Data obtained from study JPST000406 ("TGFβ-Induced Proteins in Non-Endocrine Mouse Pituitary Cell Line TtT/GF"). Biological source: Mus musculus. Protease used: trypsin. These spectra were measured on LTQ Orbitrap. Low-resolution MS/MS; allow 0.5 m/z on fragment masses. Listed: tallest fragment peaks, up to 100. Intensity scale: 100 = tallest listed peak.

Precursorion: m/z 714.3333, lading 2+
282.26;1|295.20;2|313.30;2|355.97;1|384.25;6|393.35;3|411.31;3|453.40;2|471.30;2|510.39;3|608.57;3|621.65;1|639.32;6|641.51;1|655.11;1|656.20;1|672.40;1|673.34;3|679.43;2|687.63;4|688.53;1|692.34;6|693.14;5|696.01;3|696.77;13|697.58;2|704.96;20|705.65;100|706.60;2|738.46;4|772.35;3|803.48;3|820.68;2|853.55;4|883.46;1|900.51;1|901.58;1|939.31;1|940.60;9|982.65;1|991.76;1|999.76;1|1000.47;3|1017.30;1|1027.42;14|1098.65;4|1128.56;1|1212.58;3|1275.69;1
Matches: {"QSNASSDVEVEEK(+6.02)": "99%"}
Mods: a heavy SILAC label on K13; Cleavages seen: 10 of 12; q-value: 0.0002; Source protein: PC4 and SFRS1-interacting protein (Psip1, Q99JF8); Precursor neutral mass: 1426.652 Da; Order not shown by the fragments: Q1-S2, E12-K13
Peak identities: 705.65 = parent-H2O++, 1027.42 = y9+, 940.60 = y8+, 639.32 = y5+, 384.25 = b4-NH3+, 853.55 = y7+, 738.46 = y6+, 1098.65 = y10+, 772.35 = b8-NH3+, 393.35 = y3-H2O+, 411.31 = y3+, 1000.47 = b10-NH3+, 510.39 = y4+, 673.34 = b7-NH3+, 1212.58 = y11+, 471.30 = b5-NH3+, 313.30 = b3-NH3+, 282.26 = y2+